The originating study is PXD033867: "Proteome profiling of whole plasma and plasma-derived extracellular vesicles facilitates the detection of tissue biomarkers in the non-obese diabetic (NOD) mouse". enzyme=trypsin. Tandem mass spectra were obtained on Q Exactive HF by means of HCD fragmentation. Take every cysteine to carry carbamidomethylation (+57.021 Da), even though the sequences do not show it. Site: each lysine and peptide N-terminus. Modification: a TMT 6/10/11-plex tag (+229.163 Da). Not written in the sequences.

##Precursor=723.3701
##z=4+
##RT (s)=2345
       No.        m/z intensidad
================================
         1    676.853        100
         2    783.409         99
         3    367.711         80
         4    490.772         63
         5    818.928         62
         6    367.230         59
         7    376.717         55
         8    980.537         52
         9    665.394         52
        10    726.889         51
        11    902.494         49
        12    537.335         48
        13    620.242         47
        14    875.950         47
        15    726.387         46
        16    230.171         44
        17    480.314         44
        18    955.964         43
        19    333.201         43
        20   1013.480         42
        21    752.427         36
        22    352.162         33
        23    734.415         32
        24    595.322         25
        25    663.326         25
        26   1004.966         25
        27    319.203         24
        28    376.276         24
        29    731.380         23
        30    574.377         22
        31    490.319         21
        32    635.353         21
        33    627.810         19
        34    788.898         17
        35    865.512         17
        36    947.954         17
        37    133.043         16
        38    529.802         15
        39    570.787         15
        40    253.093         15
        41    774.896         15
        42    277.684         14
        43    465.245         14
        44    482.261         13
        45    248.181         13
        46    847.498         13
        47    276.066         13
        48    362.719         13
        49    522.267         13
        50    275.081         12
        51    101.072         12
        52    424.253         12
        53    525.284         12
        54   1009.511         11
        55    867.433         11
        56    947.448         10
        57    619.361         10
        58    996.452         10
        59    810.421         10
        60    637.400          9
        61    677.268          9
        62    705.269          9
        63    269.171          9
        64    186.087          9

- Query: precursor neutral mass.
  Taking the proton mass 1.00728 off the m/z and then multiplying by 4 gives 2889.451 Da.

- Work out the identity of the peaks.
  {"y1 +K": 376.276, "y2 +N": 490.319, "y3 +E": 619.361, "y5 +PW": 902.494, "y6^2 +R": 529.802, "y7^2 +M": 595.322, "y8^2 +Y": 676.853, "y9^2 +V": 726.387, "y10^2 +N": 783.409, "y11^2 +A": 818.928, "y12^2 +N": 875.950, "y13^2 +C": 955.964, "y14^2 +D": 1013.480, "b1 +H": 367.230, "b2 +L": 480.314, "b3 +G": 537.335, "b3^2": 269.171, "b4 +Q": 665.394, "b4^2": 333.201, "b5 +S": 752.427, "b5^2": 376.717, "b6 +L": 865.512, "b7 +D": 980.537, "b7^2": 490.772, "b8^2 +C": 570.787, "b9^2 +N": 627.810, "b10^2 +A": 663.326, "y10-NH3^2": 774.896, "y11-NH3^2": 810.421, "y12-NH3^2": 867.433, "y13-NH3^2": 947.448, "y14-NH3^2": 1004.966, "b5-H2O": 734.415, "b5-H2O^2": 367.711, "b6-H2O": 847.498, "b6-H2O^2": 424.253, "b7-NH3^2": 482.261, "a4": 637.400, "int. GQ": 186.087, "int. CN": 275.081, "int. DC": 276.066, "imm. Q": 101.072, "imm. C(cam)": 133.043, "cleaved tag": 230.171, "y9^2+i": 726.889, "y13-NH3^2+i": 947.954}

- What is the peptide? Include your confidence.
  - HLGQSLDCNANVYMRPWENK (0.99)

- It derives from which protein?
  Kininogen-1 (Kng1, O08677), residues 343 to 362; number of other genes with the same peptide: 1.

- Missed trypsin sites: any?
  No missed cleavages.

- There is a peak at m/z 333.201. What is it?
  The signal at m/z 333.201 corresponds to b4^2, namely the first 4 residues (HLGQ), charge 2+.